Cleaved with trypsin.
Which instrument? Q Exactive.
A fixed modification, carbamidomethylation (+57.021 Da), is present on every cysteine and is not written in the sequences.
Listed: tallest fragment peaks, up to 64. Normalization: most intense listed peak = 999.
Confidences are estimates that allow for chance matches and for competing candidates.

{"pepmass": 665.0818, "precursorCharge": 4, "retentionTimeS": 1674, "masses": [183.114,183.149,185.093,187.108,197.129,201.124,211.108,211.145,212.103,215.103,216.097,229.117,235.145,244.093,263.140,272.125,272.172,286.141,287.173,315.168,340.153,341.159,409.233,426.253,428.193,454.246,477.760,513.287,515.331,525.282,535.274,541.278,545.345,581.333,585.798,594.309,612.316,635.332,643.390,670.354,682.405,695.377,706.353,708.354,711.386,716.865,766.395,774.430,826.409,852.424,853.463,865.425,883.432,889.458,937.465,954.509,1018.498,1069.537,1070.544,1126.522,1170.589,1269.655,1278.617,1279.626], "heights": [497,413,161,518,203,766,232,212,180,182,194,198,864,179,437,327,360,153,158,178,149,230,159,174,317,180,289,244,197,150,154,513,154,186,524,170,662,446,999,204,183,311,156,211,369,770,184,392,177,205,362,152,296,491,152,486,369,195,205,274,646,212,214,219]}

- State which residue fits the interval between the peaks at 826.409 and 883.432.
  A difference of 57.023 is observed; it matches glycine (G), residue mass 57.021.

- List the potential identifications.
  1. SPWGIAVDGAGDVYVTDTGNHRIEK [confident]

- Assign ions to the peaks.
  545.345 = y4, 682.405 = y5 +H, 853.463 = y7 +GN, 954.509 = y8 +T, 477.760 = y8++, 1069.537 = y9 +D, 535.274 = y9++, 1170.589 = y10 +T, 585.798 = y10++, 1269.655 = y11 +V, 635.332 = y11++, 716.865 = y12++ +Y, 766.395 = y13++ +V, 852.424 = y15++ +GD, 706.353 = y20+++, 185.093 = b2 +SP, 428.193 = b4 +WG, 541.278 = b5 +I, 612.316 = b6 +A, 711.386 = b7 +V, 826.409 = b8 +D, 883.432 = b9 +G, 1126.522 = b12 +AGD, 708.354 = y12-NH3++, 594.309 = b6-H2O, 865.425 = b9-H2O, 513.287 = a5, 183.114 = int. VT-H2O, 187.108 = int. VD-CO, 201.124 = int. VT, 215.103 = int. VD, 235.145 = int. VY-CO, 244.093 = int. DGA, 263.140 = int. VY, 272.125 = int. VDG, 286.141 = int. AVD, 341.159 = int. PWG, 454.246 = int. PWGI, 525.282 = int. PWGIA, 1070.544 = y9 isotope

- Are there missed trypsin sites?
  Missed sites: 1, after R22.

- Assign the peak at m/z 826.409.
  Ion b8 is the peak at m/z 826.409: the first 8 residues (SPWGIAVD), charge 1+.